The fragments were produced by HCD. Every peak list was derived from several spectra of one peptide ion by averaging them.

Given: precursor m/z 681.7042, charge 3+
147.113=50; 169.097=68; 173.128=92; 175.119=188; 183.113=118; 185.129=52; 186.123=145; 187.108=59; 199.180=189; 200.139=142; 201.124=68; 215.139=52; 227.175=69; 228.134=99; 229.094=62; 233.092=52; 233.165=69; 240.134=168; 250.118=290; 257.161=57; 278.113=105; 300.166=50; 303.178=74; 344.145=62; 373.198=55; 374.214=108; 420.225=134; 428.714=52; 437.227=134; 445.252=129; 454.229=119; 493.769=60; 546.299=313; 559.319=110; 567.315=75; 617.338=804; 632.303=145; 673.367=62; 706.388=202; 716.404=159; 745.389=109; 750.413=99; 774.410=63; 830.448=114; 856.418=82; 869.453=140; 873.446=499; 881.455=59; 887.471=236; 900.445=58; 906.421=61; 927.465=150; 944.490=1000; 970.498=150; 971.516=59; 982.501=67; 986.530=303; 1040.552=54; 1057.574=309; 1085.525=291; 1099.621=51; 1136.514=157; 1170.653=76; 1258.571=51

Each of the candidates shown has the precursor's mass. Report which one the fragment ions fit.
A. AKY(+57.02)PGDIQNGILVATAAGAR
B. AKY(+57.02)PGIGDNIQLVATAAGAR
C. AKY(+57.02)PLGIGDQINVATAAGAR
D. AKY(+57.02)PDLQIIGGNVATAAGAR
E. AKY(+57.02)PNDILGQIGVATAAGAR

D fits best.

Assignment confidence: confident
Peaks accounted for:
175.119	y1
183.113	b2-NH3
199.180	internal-II-CO
200.139	b2
227.175	internal-II
228.134	internal-IGG
229.094	internal-GGN
300.166	y7-H2O++
303.178	y3
373.198	b6++
374.214	y4
420.225	b3
428.714	b7-NH3++
437.227	b7++
445.252	y5
454.229	internal-PDLQ
493.769	b8++
546.299	y6
567.315	internal-PDLQI
617.338	y7
632.303	b5
716.404	y8
745.389	b6
830.448	y9
856.418	b7-NH3
869.453	y10-H2O
873.446	b7
887.471	y10
927.465	y11-NH3
944.490	y11
986.530	b8
1040.552	y12-NH3
1057.574	y12
1099.621	b9
1170.653	y13